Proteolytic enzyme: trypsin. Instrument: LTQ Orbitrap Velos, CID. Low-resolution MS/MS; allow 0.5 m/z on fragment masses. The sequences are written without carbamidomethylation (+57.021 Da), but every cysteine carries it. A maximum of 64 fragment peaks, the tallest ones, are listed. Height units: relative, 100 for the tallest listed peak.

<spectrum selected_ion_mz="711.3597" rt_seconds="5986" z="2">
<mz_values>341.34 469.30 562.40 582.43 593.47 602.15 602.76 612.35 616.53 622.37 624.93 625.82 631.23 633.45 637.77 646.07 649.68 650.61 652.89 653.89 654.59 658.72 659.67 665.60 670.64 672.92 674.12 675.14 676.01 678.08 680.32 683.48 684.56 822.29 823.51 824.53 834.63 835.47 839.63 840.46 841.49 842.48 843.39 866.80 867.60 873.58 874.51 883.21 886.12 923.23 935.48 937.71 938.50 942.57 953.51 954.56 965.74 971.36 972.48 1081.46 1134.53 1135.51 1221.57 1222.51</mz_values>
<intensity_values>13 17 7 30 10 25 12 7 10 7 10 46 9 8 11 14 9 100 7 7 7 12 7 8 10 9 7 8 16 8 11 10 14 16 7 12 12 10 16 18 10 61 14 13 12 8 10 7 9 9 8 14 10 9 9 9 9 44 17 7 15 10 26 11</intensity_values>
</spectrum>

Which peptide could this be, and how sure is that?
LSSYEEMLQSVK[Label:13C(6)15N(2)]
Confidence: high

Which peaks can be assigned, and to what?
842.48: y7
971.36: y8
582.43: y5
1221.57: y10
840.46: b7
469.30: y4
972.48: y8 13C
822.29: b7-H2O
1134.53: y9
843.39: y7 13C
341.34: y3
1222.51: y10 13C
1135.51: y9 13C
841.49: b7 13C
953.51: b8 or y8-H2O
935.48: b8-H2O
1081.46: b9
562.40: b5-H2O